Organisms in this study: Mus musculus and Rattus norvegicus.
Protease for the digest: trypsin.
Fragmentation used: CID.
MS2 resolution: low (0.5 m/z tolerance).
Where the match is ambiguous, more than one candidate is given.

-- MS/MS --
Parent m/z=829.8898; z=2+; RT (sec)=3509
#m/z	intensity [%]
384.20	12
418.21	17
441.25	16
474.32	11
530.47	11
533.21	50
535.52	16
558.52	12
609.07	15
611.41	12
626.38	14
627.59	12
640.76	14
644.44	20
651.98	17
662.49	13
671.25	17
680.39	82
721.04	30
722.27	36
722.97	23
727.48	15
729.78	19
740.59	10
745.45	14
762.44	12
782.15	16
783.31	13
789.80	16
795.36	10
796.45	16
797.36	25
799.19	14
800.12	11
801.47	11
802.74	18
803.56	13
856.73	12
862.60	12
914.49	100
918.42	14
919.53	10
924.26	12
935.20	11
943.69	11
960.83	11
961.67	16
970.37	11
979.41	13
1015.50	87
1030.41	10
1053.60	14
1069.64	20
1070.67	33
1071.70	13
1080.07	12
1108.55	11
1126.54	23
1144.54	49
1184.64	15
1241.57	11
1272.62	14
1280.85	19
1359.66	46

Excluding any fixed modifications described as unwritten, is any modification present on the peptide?
No modifications to list.

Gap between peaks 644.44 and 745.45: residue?
For a gap of 101.01, the match is threonine (T), with residue mass 101.05.

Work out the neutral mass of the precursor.
That works out to 1657.765 Da: (m/z − 1.00728) × 2.

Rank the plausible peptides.
1) SLVSQETSFFDENR (confident)

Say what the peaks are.
- y3, 418.21
- y4, 533.21
- b6-H2O, 626.38
- b6, 644.44
- y5, 680.39
- y12-H2O^2+, 721.04
- b7-H2O, 727.48
- b7, 745.45
- y7, 914.49
- b9, 979.41
- y8, 1015.50
- b10-H2O, 1108.55
- b10 or y9-H2O, 1126.54
- y9, 1144.54
- b11, 1241.57
- y10, 1272.62
- y11, 1359.66

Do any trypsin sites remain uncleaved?
Missed sites: 0.

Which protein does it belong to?
ABC-type oligopeptide transporter ABCB9 (Abcb9, Q9JJ59, Mus musculus), residues 264 to 277; it is shared, with other genes numbering 1.

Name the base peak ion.
That peak, m/z 914.49, is y7: the last 7 residues (SFFDENR), charge 1+.